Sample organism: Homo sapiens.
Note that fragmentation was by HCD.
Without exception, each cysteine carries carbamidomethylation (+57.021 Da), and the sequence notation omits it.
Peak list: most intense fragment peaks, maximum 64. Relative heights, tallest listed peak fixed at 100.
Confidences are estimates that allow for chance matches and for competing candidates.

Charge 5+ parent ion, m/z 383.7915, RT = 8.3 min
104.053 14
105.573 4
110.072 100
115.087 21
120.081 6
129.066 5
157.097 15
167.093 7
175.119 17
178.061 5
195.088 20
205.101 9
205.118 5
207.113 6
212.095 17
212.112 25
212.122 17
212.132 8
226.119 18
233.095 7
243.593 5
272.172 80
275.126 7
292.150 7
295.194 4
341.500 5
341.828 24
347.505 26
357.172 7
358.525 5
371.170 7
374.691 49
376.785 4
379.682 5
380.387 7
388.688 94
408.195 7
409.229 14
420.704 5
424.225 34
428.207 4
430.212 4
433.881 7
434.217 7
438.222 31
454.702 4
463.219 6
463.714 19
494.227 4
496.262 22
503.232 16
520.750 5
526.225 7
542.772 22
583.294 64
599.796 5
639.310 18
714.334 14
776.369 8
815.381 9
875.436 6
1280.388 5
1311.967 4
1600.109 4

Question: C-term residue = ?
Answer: That is arginine (R).

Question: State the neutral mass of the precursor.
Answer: Applying (m/z − 1.00728) × 5 yields 1913.921 Da.

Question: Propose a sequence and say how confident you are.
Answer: GHGHHIHVPQTMSSHPR [0.99]

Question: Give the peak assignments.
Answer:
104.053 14 Imm-M
105.573 4 unknown
110.072 100 Imm-H
115.087 21 unknown
120.081 6 unknown
129.066 5 unknown
157.097 15 unknown
167.093 7 a2
175.119 17 y1
178.061 5 unknown
195.088 20 b2
205.101 9 int TM-CO
205.118 5 y3++
207.113 6 unknown
212.095 17 unknown
212.112 25 unknown
212.122 17 unknown
212.132 8 unknown
226.119 18 int PQ
233.095 7 int TM
243.593 5 unknown
272.172 80 y2
275.126 7 int HH
292.150 7 y5++
295.194 4 unknown
341.500 5 unknown
341.828 24 unknown
347.505 26 y9+++
357.172 7 unknown
358.525 5 unknown
371.170 7 unknown
374.691 49 unknown
376.785 4 unknown
379.682 5 b7-H2O++
380.387 7 prec-NH3^5
388.688 94 b7++
408.195 7 y7++
409.229 14 y3
420.704 5 unknown
424.225 34 unknown
428.207 4 unknown
430.212 4 unknown
433.881 7 unknown
434.217 7 unknown
438.222 31 b8++
454.702 4 unknown
463.219 6 y8-H2O++
463.714 19 y8-NH3++
494.227 4 unknown
496.262 22 y4
503.232 16 unknown
520.750 5 y9++
526.225 7 b5
542.772 22 unknown
583.294 64 y5
599.796 5 unknown
639.310 18 b6
714.334 14 y6
776.369 8 b7
815.381 9 y7
875.436 6 b8
1280.388 5 unknown
1311.967 4 unknown
1600.109 4 unknown

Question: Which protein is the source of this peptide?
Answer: E3 ubiquitin-protein ligase Arkadia (RNF111, Q6ZNA4), residues 784 to 800.

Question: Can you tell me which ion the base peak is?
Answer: m/z 110.072 represents Imm-H, namely the immonium ion of histidine.

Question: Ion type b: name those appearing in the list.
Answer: b2, b5, b6, b7 and b8.